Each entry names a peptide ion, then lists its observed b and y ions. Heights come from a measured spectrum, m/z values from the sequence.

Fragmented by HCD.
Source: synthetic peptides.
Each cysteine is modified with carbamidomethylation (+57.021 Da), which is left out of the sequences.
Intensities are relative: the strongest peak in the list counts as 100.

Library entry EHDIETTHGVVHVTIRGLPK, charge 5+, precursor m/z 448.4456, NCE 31
147.113 / 90% (y1)
244.166 / 100% (y2)
267.109 / 65% (b2)
340.882 / 25% (y9+++)
382.136 / 40% (b3)
392.756 / 56% (y7++)
425.935 / 9% (y12+++)
442.290 / 79% (y8++)
471.621 / 66% (y13+++)
495.220 / 10% (b4)
505.304 / 13% (y14+++)
510.723 / 20% (b9++)
510.819 / 47% (y9++)
538.986 / 20% (y15+++)
560.257 / 29% (b10++)
560.353 / 15% (y10++)
582.000 / 11% (y16+++)
624.262 / 13% (b5)
638.398 / 49% (y12++)
784.504 / 65% (y7)
883.572 / 30% (y8)

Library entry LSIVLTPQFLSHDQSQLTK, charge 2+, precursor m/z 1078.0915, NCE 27
147.113 / 1% (y1)
201.123 / 3% (b2)
248.160 / 6% (y2)
314.207 / 15% (b3)
361.245 / 5% (y3)
413.276 / 23% (b4)
489.303 / 2% (y4)
526.360 / 7% (b5)
576.335 / 3% (y5)
627.408 / 9% (b6)
652.336 / 1% (y11++)
704.394 / 8% (y6)
716.365 / 1% (y12++)
724.460 / 1% (b7)
764.891 / 36% (y13++)
815.415 / 20% (y14++)
819.421 / 6% (y7)
852.519 / 1% (b8)
871.957 / 14% (y15++)
897.973 / 1% (b16++)
921.491 / 10% (y16++)
954.515 / 2% (b17++)
956.480 / 8% (y8)
978.033 / 5% (y17++)
999.587 / 1% (b9)
1005.039 / 2% (b18++)
1021.549 / 3% (y18++)
1043.512 / 15% (y9)
1112.671 / 1% (b10)
1156.596 / 10% (y10)
1303.664 / 7% (y11)
1336.762 / 1% (b12)
1431.723 / 3% (y12)
1451.789 / 2% (b13)
1528.775 / 100% (y13)
1579.848 / 2% (b14)
1629.823 / 27% (y14)
1666.880 / 1% (b15)
1742.907 / 10% (y15)
1794.938 / 1% (b16)
1841.976 / 1% (y16)
1908.023 / 2% (b17)

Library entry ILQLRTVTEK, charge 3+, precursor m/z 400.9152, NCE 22
147.113 / 3% (y1)
227.175 / 8% (b2)
276.155 / 1% (y2)
312.713 / 1% (b5++)
355.234 / 1% (b3)
367.214 / 1% (y6++)
377.203 / 1% (y3)
423.756 / 8% (y7++)
476.271 / 1% (y4)
487.785 / 91% (y8++)
544.327 / 100% (y9++)
577.319 / 1% (y5)
725.467 / 1% (b6)
733.420 / 1% (y6)
824.535 / 1% (b7)
846.504 / 1% (y7)
925.583 / 1% (b8)